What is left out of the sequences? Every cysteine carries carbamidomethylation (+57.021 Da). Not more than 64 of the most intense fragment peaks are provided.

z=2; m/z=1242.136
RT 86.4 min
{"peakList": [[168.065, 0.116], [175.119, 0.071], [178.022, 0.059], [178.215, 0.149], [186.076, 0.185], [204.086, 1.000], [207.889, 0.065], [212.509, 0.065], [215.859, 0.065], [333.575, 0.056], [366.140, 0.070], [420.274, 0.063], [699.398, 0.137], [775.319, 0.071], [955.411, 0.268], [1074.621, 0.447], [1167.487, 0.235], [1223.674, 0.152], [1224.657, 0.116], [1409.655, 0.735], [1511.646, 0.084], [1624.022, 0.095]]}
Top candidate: QKGAKQTFEEMMNYIPDLLVK
Reliability: 0.60
Annotation:
b12: 1409.66
y9: 1074.62

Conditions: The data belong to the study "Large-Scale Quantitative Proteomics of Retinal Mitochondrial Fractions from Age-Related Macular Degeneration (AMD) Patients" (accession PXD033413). The sample was obtained from Homo sapiens. Digestion of the proteins employed trypsin. Instrument for these spectra: Orbitrap Fusion Lumos.